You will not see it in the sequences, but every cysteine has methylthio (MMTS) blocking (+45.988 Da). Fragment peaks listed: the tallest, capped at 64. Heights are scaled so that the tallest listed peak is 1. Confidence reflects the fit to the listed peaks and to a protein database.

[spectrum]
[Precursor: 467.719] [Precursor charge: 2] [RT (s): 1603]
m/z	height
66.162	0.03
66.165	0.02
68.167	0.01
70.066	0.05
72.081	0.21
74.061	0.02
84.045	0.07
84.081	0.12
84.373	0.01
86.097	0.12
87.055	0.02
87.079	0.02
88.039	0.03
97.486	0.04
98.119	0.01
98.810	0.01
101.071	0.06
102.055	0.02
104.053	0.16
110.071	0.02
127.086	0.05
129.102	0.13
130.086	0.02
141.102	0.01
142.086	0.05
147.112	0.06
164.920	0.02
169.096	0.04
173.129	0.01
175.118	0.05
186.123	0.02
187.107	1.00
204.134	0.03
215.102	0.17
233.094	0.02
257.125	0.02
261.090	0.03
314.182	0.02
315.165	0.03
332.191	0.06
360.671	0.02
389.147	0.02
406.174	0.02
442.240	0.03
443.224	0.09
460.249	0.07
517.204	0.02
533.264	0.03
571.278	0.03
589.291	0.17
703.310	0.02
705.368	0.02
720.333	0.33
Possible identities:
* DVMEQQGK (prob. 99%)
PTMs: none
Formula: C37H63N11O15S
Calculated monoisotopic mass: 933.4226 Da
Cleavages seen: 6 of 7
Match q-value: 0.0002
Protein: Threonine--tRNA ligase, cytoplasmic (THS1, P04801)
Protein positions: 700-707
Taxon: Saccharomyces cerevisiae
Measured neutral mass: 933.423 Da
Residues whose order the peaks leave open: D1-V2
Marked peaks:
a2 187.107
y6 720.333
imm V 72.081
y5 589.291
b2 215.102
imm M 104.053
y1-H2O 129.102
imm K-NH3 84.081
y4-NH3 443.224
y4 460.249
imm E-H2O 84.045
y1 147.112
imm Q 101.071
y3 332.191
a1 88.039
y5-H2O 571.278
y2 204.134
internal ME 261.090
y3-NH3 315.165
y4-H2O 442.240
y3-H2O 314.182
internal MEQ 389.147
y1-NH3 130.086
internal MEQQ 517.204
internal ME-CO 233.094
y6(2+) 360.671
y2-H2O 186.123
imm E 102.055
internal QQ 257.125
y6-NH3 703.310

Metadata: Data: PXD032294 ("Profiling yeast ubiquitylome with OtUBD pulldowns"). Species sampled: Saccharomyces cerevisiae. The peptides come from proteins digested with trypsin. The instrument in this experiment was Q Exactive.